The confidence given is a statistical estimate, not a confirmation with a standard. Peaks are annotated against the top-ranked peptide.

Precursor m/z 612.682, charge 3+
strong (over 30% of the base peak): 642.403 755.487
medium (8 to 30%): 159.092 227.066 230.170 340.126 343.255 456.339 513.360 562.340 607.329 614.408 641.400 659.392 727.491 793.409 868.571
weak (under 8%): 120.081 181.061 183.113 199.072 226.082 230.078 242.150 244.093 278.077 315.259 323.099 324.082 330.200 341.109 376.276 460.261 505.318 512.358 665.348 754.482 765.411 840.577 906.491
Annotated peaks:
y1 +K[+229.1629] 376.276
y2 +E 505.318
y3 +G 562.340
y4 +P 659.392
y4²⁺ 330.200
b2 +[+229.1629]-TE 460.261
b3 +F 607.329
b4 +W 793.409
b5 +L 906.491
a4 765.411
imm. F 120.081
imm. W 159.092
intact tag 230.170
Call: [+229.1629]-TEFWLISAPGEK[+229.1629]
P(correct): 0.99
Lower-ranked matches: n/a
Chemical formula: C81[13C]8H136N16[15N]2O23 | Theoretical neutral mass: 1835.0235 Da | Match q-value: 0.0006 | Source protein: V-type proton ATPase subunit C 1 (ATP6V1C1, P21283) | Position in protein: 2-13 | Taxon: Homo sapiens | Precursor neutral mass: 1835.024 Da | Stretches of unproven order: T1-E2, I6-A8

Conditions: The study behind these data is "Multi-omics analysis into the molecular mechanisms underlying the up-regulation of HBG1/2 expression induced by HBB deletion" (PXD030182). Sample origin: Homo sapiens. Sample conditions: strain: HUDEP2; material: cells; mixed conditions: wild type and HBB knockout. The digestion used trypsin. Setup: LTQ Orbitrap, HCD.